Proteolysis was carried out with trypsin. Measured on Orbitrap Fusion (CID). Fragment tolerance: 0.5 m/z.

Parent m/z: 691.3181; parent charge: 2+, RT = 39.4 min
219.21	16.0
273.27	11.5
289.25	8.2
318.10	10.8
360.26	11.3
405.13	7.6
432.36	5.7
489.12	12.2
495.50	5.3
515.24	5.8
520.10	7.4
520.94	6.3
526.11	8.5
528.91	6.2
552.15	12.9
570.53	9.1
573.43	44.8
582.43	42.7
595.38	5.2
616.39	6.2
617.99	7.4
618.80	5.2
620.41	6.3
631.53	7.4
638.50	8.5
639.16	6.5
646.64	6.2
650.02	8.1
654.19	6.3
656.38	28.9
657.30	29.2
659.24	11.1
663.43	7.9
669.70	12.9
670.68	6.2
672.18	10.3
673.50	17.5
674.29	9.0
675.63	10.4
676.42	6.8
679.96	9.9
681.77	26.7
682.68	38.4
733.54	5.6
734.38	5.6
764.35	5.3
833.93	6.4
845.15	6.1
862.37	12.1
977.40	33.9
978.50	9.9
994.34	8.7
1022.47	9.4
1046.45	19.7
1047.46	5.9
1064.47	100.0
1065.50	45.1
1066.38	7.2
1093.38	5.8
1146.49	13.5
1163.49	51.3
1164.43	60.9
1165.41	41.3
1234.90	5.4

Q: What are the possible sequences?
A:
1. FAVSDEDEEAAKA (prob. 99%)

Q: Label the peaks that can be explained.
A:
219.21 b2
289.25 y3
318.10 b3
360.26 y4
405.13 b4
489.12 y5 or y9^2+
520.10 b5
573.43 y11-H2O^2+
582.43 y11^2+
617.99 y12^2+
682.68 parent-H2O^2+
764.35 b7
862.37 y8
977.40 y9
978.50 y9 isotope
1022.47 b9
1046.45 y10-H2O
1064.47 y10
1065.50 y10 isotope
1093.38 b10
1146.49 b11-H2O or y11-NH3
1163.49 y11
1164.43 b11
1165.41 b11 isotope

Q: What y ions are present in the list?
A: y3, y4, y8, y9, y10, y11 and y12.

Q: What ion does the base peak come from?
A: At m/z 1064.47 the ion is y10, which denotes the last 10 residues (SDEDEEAAKA), charge 1+.

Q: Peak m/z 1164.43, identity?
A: Identity of m/z 1164.43: b11 - the first 11 residues (FAVSDEDEEAA), charge 1+.

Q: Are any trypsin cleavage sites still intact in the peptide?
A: The peptide has 1, after K12.